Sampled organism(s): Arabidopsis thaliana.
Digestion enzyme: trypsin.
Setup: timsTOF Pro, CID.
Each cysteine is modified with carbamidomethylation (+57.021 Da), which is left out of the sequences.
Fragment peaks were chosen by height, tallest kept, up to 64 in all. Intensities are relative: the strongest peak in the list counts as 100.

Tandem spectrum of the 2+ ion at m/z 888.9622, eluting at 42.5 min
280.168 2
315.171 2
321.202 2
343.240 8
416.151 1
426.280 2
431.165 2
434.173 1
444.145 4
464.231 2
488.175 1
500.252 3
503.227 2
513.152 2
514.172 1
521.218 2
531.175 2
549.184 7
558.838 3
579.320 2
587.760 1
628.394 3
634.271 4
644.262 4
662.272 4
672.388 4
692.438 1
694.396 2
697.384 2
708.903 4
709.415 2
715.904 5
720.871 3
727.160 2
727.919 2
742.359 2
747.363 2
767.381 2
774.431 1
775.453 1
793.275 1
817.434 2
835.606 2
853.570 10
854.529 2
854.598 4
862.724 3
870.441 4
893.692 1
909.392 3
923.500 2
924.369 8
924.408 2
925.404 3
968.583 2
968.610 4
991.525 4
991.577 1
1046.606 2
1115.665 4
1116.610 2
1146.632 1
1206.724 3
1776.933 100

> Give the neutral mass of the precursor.
1775.910 Da = 2 × (m/z − 1.00728).

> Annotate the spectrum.
343.24 = y3+, 628.39 = y6+, 853.57 = y8+, 968.58 = y9+, 1115.67 = y10+, 672.39 = y12++, 715.90 = y13++, 549.18 = b6+, 662.27 = b7+, 924.37 = b9+, 416.15 = b5-H2O+, 531.18 = b6-H2O+, 644.26 = b7-H2O+, 634.27 = a7+

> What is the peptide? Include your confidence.
* SGSDSDIFDPKATLPVK (good)

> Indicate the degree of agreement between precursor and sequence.
The error is +8.8 ppm, given a calculated m/z of 888.9543.

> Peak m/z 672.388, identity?
At m/z 672.388: y12++, corresponding to the last 12 residues (DIFDPKATLPVK), charge 2+.

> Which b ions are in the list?
b6, b7 and b9.

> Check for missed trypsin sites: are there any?
1 altogether: after K11.